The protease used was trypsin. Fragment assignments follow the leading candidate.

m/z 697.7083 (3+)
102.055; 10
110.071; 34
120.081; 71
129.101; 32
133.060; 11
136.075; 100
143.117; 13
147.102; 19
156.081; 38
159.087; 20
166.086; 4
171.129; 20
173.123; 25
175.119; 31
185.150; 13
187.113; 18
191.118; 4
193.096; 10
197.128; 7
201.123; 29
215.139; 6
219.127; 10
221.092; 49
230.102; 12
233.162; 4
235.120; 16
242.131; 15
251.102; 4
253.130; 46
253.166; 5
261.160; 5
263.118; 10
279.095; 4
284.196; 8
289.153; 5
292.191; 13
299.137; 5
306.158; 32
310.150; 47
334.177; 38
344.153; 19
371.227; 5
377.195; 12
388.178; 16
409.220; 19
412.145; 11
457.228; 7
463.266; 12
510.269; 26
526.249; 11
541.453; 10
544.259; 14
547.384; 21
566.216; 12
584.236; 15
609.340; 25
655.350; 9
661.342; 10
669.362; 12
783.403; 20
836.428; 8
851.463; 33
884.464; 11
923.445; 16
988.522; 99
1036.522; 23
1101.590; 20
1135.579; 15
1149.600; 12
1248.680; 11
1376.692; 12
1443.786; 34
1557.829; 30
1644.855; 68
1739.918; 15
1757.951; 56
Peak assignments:
- 253.130: y2
- 310.150: y3
- 409.220: y4
- 510.269: y5
- 1557.829: y14
- 1644.855: y15
- 1757.951: y16
- 221.092: b2
- 334.177: b3
- 235.120: y2-H2O
- 193.096: a2
- 284.196: int(GII)
- 371.227: int(GIIS)
- 457.228: int(DDLI)
- 102.055: E immonium
- 110.071: H immonium
- 136.075: Y immonium
Top hit: YGIISVDDLIHEIITVGPH (0.90)
PTMs: none | Elemental formula: C96H151N23O29 | Theoretical neutral mass: 2090.1048 Da | Matched intensity: 36% | Measured neutral mass: 2090.103 Da | Stretches of unproven order: Y1-G2, V6-I14, P18-H19